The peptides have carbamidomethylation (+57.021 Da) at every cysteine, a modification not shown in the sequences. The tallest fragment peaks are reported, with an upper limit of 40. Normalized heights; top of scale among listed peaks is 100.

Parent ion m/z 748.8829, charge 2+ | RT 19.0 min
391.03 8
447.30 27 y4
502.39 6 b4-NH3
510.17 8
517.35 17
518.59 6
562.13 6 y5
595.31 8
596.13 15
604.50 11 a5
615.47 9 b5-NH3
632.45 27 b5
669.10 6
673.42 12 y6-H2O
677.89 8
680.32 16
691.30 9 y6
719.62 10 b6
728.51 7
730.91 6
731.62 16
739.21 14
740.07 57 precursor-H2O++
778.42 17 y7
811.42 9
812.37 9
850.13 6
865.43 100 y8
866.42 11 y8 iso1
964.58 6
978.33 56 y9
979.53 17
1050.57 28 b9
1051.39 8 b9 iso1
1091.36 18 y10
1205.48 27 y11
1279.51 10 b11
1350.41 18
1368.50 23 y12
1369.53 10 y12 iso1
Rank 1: KYNLISSEDTQAK - 0.99
Mods: none
Elemental formula: C64H105N17O24
Precursor mass error: -0.4 ppm
Share of listed intensity explained: 71%
Backbone bonds with an ion: 10 of 12
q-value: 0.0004
Species: Acetobacterium wieringae
Observed mass: 1495.751 Da

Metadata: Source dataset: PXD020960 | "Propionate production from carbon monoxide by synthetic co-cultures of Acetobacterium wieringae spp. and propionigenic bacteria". Species listed for the study: Acetobacterium wieringae and Anaerotignum neopropionicum DSM 3847. Sample conditions: strain: Acetobacterium wieringae strain JM + Anaerotignum neopropionicum DSM 3847; material: cell pellet; treatment: carbon monoxide with 20 mM acetate; medium: basal medium with 1 mM formate, 0.1 g/L yeast extract, 20 mM acetate, CO/N2/CO2 (50:30:20) headspace; time: day 15; extract: SDS lysate, in-gel trypsin digest; fraction: gel slice 1. For digestion, trypsin was used. Fragmentation by CID; spectra measured on LTQ Orbitrap. Fragment tolerance: 0.5 m/z.